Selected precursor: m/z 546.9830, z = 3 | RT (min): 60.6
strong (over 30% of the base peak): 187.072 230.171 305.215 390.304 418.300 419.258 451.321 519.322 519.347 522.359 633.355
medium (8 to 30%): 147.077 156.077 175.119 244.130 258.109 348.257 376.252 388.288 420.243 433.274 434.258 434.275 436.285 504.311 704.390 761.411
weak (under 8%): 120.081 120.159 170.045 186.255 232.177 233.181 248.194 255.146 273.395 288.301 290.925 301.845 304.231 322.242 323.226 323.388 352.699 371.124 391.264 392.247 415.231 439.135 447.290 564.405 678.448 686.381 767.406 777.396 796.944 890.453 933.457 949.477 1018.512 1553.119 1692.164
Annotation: 305.215 cleaved tag; 522.359 y2; 451.321 y1; 633.355 b4; 761.411 b6; 704.390 b5; 376.252 b1; 348.257 a1; 504.311 b3; 258.109 internal AGE; 678.448 y4; 447.290 b2; 1018.512 b9; 686.381 b5-H2O; 890.453 b7
Shortlist:
1) [TMTpro]-AAGEAGEAGVAK[TMTpro] [confident, 99%]
Modifications: a TMTpro tag on the N-terminus and a TMTpro tag on K12
Molecular formula: C58[13C]14H121N15[15N]4O23
Calculated monoisotopic mass: 1637.9234 Da
Share of listed intensity explained: 38%
Backbone bonds with an ion: 11 of 11
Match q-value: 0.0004
From protein: Ess-2 splicing factor homolog (Ess2, F7ESE9)
Residues: 24-35
Taxon: Rattus norvegicus
Measured neutral mass: 1637.927 Da
Residues the ladder does not order: none

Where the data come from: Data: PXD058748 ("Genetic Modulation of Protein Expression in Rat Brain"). The origin of the sample is Rattus norvegicus. Recorded for this sample: material: whole brain. The digesting enzyme was trypsin. Fragmentation: HCD; instrument: Orbitrap Fusion.